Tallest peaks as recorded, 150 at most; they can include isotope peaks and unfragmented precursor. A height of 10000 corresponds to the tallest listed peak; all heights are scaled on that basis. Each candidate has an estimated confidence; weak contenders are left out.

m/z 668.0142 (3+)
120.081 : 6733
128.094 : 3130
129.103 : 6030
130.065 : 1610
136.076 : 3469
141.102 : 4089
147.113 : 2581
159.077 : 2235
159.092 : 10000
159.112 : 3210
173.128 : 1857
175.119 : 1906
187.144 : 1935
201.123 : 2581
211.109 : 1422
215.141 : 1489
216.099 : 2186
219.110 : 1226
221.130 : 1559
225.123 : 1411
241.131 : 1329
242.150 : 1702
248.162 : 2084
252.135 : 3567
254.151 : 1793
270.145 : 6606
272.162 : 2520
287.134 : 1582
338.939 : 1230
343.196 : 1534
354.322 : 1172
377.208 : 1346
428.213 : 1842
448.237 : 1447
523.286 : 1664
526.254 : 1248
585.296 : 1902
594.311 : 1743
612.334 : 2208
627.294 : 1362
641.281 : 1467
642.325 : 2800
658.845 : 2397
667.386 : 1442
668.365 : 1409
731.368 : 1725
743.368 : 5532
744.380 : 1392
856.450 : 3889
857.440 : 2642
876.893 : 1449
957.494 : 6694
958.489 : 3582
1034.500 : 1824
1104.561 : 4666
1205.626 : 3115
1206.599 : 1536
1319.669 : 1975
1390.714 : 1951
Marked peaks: y(1) at 147.113, y(2) at 248.162, y(3) at 377.208, y(4) at 448.237, y(5) at 585.296, y(6) at 642.325, y(7) at 743.368, y(8) at 856.450, y(9) at 957.494, y(10) at 1104.561, y(11) at 1205.626, y(12) at 1319.669, y(13) at 1390.714, y(14)^2 at 731.368, b(2) at 270.145, b(4) at 428.213, b(6) at 612.334, y(1)-18 at 129.103, y(11)-18^2 at 594.311, b(2)-18 at 252.135, b(5)-18 at 523.286, a(2) at 242.150, AS internal at 159.077, SL-28 internal at 173.128, TI-28 internal at 187.144, SL internal at 201.123, TI internal at 215.141, NT internal at 216.099, ASL-18 internal at 254.151, ASL internal at 272.162, QAS internal at 287.134, ASLA internal at 343.196, immonium F at 120.081, y(9) isotope at 958.489
Candidate peptides: {"(ac)-VQASLAANTFTITGHAETK": 0.85}
Modifications: acetylation on the N-terminus
Share of listed intensity explained: 64%
Species: Homo sapiens
Measured neutral mass: 2001.021 Da

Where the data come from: The sample comes from Homo sapiens. Sample conditions: strain: A431; treatment: BH3-mimetic cocktail (ABT-737 plus S63845); dose: 2.5 µM ABT-737, 0.5 µM S63845. Digestion of the proteins employed trypsin. Spectra were acquired by HCD fragmentation; the instrument was Orbitrap Eclipse.